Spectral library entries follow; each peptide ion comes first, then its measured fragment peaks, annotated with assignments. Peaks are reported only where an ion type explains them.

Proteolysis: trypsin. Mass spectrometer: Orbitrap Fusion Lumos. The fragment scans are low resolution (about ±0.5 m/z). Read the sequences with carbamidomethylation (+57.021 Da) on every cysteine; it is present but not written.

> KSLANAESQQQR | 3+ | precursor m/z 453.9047
101.1	5	a1
158.1	12	y1-NH3
175.2	18	y1
216.0	12	b2
286.1	14	y2-NH3
293.1	15	b6 2+
303.3	30	y2
323.6	9	y5 2+
329.2	9	b3
400.4	37	b4
414.3	26	y3-NH3
431.2	49	y3
497.3	40	b5-NH3
514.4	28	b5
542.3	16	y4-NH3
559.3	17	y4
567.3	9	b6-H2O
585.3	36	b6
628.3	8	y5-H2O
629.2	24	y5-NH3
646.3	100	y5
647.2	12	y5 iso1
714.3	24	b7
775.2	11	y6
P(correct): 0.99

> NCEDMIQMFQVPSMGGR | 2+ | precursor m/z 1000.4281
120.2	5	immonium F
175.2	10	y1
247.1	6	a2
275.1	20	b2
289.2	14	y3
387.2	7	b3-NH3
404.1	5	b3
420.3	4	y4
502.2	10	b4-NH3
507.2	4	y5
519.0	24	b4
586.3	4	y6-H2O
587.2	13	y6-NH3
604.3	100	y6
605.2	8	y6 iso1
632.1	4	b5-H2O
633.2	5	b5-NH3
650.1	5	b5
703.4	14	y7
763.3	3	b6
813.5	4	y8-H2O
831.4	9	y8
978.5	10	y9
P(correct): 0.99